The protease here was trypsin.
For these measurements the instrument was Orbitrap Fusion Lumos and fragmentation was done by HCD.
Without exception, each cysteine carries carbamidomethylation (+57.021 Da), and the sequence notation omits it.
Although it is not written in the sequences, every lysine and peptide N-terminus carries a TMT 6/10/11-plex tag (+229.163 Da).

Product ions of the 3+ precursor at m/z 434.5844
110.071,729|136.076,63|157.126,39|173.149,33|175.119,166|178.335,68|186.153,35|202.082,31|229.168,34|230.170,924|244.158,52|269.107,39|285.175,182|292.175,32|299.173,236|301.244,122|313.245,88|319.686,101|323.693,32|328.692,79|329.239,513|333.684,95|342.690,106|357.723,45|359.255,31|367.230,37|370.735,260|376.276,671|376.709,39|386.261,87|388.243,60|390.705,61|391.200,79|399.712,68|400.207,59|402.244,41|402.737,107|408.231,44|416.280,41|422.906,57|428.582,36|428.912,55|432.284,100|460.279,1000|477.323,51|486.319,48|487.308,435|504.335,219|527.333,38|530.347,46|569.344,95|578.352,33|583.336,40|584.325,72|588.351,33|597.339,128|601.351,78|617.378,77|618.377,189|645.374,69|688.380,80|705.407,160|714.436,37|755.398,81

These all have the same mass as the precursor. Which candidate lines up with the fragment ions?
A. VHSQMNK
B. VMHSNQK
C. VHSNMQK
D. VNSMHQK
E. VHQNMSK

Option B, VMHSNQK. Count the b and y ions that match: 2 for A, 10 for B, 4 for C, 4 for D and 2 for E.

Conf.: confident
Explained peaks:
460.279 → b2
230.170 → whole tag
110.071 → imm(H)
376.276 → y1
329.239 → b1
487.308 → y2-NH3
299.173 → b3++
504.335 → y2
618.377 → y3
705.407 → y4
597.339 → b3
301.244 → a1
342.690 → b4++
432.284 → a2
333.684 → b4-H2O++
569.344 → a3
688.380 → y4-NH3
391.200 → b5-NH3++
601.351 → y3-NH3
399.712 → b5++
390.705 → b5-H2O++
428.912 → precursor-NH3+++
244.158 → y2-NH3++
269.107 → MH internal
428.582 → precursor-H2O+++
202.082 → SN internal